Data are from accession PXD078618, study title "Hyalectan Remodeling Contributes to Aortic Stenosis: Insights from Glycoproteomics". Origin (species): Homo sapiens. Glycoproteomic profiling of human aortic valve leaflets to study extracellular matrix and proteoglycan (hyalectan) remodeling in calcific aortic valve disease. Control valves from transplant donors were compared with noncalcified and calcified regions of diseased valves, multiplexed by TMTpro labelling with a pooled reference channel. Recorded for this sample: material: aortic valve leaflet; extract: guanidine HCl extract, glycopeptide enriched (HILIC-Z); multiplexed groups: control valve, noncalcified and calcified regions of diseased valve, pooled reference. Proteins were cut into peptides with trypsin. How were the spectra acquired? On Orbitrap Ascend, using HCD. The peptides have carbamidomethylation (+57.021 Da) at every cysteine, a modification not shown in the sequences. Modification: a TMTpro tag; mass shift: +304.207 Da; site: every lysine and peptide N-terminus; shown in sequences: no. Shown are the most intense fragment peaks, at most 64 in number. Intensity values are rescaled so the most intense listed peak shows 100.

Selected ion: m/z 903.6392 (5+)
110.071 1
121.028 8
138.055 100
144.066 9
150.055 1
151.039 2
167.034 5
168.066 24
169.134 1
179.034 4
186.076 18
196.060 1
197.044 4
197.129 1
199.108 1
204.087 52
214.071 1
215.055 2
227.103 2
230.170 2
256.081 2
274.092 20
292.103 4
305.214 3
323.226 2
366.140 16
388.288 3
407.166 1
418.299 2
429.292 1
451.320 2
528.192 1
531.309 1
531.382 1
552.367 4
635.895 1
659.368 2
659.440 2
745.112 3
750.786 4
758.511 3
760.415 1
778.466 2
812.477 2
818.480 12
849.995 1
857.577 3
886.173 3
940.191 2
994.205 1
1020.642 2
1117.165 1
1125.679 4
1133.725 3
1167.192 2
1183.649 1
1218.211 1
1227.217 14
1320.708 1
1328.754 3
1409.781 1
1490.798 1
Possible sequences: {"LLQVVYLHSNNITK, glycosylated (about 2264 Da of glycan, composition uncertain)": "90%"}
Neutral mass: 4513.160 Da
Matched peaks: 110.071 is Imm-H | 138.055 is HexNAc fragment oxonium | 144.066 is HexNAc fragment oxonium | 168.066 is HexNAc-2H2O oxonium | 186.076 is HexNAc-H2O oxonium | 204.087 is HexNAc oxonium | 305.214 is intact tag | 366.140 is HexHexNAc oxonium | 418.299 is b(1) | 451.320 is y(1) | 528.192 is Hex2HexNAc oxonium | 531.309 is y(11)+++ | 531.382 is b(2) | 552.367 is y(2) | 635.895 is b(8)++ | 659.440 is b(3) | 750.786 is Y0+++ | 758.511 is b(4) | 818.480 is Y1+++ | 849.995 is b(12)++ | 857.577 is b(5) | 886.173 is Y2+++ | 940.191 is Y3+++ | 994.205 is Y4+++ | 1020.642 is b(6) | 1125.679 is Y0++ | 1133.725 is b(7) | 1227.217 is Y1++ | 1328.754 is Y2++ | 1409.781 is Y3++ | 1490.798 is Y4++